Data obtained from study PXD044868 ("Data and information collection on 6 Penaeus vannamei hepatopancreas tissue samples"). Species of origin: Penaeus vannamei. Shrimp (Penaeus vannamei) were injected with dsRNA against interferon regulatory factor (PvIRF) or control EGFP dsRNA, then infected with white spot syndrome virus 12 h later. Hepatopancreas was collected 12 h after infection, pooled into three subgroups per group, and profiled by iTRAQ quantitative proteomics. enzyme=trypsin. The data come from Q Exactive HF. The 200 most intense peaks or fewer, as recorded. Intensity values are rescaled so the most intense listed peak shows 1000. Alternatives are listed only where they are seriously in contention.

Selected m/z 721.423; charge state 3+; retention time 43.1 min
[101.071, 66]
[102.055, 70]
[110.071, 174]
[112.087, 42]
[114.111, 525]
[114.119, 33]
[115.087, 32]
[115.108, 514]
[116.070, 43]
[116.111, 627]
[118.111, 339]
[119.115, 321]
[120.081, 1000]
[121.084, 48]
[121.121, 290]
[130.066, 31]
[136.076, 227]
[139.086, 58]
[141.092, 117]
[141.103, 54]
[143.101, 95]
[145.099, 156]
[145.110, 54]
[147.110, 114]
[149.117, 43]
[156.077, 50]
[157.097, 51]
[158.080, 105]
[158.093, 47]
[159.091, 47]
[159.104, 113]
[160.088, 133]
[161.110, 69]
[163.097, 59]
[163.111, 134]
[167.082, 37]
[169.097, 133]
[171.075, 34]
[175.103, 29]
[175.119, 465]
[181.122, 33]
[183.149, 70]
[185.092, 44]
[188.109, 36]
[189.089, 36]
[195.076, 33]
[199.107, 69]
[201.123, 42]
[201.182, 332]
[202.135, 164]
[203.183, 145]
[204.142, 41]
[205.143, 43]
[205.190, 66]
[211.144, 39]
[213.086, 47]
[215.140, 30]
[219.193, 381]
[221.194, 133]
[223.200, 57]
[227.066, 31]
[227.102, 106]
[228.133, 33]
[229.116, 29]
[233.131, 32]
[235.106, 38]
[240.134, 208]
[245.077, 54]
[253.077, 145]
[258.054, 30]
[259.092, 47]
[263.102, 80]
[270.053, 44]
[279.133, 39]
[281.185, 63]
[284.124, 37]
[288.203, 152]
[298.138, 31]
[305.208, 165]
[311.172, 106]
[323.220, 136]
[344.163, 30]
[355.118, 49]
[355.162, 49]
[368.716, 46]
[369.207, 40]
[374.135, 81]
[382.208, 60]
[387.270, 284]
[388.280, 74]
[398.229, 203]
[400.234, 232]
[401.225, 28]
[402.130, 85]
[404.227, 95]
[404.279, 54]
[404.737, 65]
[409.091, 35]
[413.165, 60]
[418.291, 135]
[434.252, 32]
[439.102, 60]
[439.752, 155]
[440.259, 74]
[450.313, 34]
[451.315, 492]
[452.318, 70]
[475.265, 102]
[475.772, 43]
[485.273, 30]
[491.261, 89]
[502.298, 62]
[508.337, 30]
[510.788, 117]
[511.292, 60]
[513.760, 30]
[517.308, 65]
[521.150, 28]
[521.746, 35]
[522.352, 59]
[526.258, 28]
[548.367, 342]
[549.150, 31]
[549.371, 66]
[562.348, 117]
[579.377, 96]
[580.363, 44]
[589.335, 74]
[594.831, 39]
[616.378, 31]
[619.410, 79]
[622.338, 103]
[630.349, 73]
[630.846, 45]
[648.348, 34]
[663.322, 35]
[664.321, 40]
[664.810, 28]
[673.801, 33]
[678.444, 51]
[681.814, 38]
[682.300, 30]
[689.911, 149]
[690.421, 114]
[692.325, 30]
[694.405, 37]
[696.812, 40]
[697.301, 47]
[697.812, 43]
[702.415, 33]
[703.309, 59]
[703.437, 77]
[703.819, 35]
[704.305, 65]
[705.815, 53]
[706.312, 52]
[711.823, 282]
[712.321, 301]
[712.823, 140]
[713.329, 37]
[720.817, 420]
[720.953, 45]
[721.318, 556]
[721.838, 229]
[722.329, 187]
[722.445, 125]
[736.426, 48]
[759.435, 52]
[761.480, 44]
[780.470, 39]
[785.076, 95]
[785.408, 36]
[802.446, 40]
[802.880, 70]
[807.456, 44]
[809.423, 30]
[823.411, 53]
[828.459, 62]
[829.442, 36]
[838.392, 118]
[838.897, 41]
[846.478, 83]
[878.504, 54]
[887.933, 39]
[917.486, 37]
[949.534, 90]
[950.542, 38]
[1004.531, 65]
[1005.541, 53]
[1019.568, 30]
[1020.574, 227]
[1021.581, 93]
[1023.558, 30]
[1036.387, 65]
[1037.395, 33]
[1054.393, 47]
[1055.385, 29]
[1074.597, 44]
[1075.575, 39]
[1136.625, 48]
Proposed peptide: [iTRAQ8plex]-FAAAAAAAAPAAAAAAAPK[iTRAQ8plex]
Match confidence: probable
Modifications: an iTRAQ 8-plex tag on the N-terminus and an iTRAQ 8-plex tag on K19
Molecular formula: C84[13C]14H160N26[15N]2O26
Share of listed intensity explained: 22%
Cleavages seen: 9 of 18
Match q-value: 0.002
Taxon: Penaeus vannamei
Fragment annotation: 116.111 [reporter]; 114.111 [reporter]; 115.108 [reporter]; 451.315 [y1+]; 548.367 [y2+]; 118.111 [reporter]; 119.115 [reporter]; 121.121 [reporter]; 1020.574 [b9+]; 1021.581 [b9+ isotope]; 949.534 [b8+]; 619.410 [y3+]; 452.318 [y1+ isotope]; 549.371 [y2+ isotope]; 878.504 [b7+]; 736.426 [b5+]; 807.456 [b6+]; 761.480 [y5+]; 950.542 [b8+ isotope]; 114.119 [reporter]